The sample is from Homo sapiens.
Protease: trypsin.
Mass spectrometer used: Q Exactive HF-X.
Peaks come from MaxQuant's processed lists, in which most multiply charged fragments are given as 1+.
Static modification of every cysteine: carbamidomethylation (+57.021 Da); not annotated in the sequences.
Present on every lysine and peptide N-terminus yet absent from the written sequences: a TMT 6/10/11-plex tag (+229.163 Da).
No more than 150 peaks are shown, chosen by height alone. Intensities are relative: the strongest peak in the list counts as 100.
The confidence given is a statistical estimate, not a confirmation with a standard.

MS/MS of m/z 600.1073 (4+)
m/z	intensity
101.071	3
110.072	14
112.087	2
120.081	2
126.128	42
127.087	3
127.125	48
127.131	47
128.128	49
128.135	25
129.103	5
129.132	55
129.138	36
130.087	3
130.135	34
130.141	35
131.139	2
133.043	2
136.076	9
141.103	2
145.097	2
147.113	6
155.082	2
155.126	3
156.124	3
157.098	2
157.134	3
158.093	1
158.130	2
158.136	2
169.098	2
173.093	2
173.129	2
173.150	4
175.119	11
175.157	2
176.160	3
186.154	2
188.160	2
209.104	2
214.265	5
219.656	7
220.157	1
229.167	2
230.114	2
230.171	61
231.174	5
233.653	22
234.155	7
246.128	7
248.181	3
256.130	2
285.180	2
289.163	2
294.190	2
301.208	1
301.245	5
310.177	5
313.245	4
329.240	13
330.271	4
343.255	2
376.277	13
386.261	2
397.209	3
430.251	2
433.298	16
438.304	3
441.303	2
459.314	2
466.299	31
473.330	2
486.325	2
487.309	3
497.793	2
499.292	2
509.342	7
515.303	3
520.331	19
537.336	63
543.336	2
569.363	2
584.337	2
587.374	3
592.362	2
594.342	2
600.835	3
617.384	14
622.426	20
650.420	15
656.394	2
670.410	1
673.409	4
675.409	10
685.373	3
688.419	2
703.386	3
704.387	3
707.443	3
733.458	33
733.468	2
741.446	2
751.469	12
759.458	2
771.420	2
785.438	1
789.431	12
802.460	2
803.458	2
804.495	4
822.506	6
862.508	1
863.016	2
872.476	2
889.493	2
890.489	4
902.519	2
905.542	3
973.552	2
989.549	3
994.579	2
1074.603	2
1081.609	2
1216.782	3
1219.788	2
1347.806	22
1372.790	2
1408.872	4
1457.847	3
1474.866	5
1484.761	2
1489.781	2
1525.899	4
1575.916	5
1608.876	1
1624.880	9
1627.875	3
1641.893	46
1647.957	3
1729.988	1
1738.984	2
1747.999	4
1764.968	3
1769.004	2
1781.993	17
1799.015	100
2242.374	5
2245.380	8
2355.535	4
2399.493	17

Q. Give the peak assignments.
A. 376.277 (y1 +K), 433.298 (y2 +G), 520.331 (y3 +S), 617.384 (y4 +P), 789.431 (y6 +DG), 989.549 (y8 +TV), 1474.866 (y10 +QK), 1575.916 (y11 +T), 1747.999 (y13 +TA), 329.240 (b1 +V), 466.299 (b2 +H), 233.653 (b2++), 537.336 (b3 +A), 650.420 (b4 +I), 751.469 (b5 +T), 822.506 (b6 +A), 1408.872 (b9 +TQK), 862.508 (b12++ +TVD), 656.394 (y5-H2O), 771.420 (y6-H2O), 1457.847 (y10-NH3), 1729.988 (y13-H2O), 733.458 (b5-H2O), 804.495 (b6-H2O), 905.542 (b7-H2O), 301.245 (a1), 438.304 (a2), 509.342 (a3), 622.426 (a4), 569.363 (internal TQK-H2O), 587.374 (internal TQK), 673.409 (internal KTVD), 688.419 (internal TQKT), 101.071 (imm(Q)), 110.072 (imm(H)), 230.171 (cleaved tag), 126.128 (reporter ion), 127.125 (reporter ion), 127.131 (reporter ion), 128.128 (reporter ion), 128.135 (reporter ion), 129.132 (reporter ion), 129.138 (reporter ion), 130.135 (reporter ion), 130.141 (reporter ion), 131.139 (reporter ion), 231.174 (cleaved tag 13C), 234.155 (b2++ 13C), 863.016 (b12++ 13C)

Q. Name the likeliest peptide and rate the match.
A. VHAITATQKTVDGPSGK
ID confidence: 99%

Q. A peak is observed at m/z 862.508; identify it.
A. m/z: 862.508 | Ion: b12++ | Description: the first 12 residues (VHAITATQKTVD), charge 2+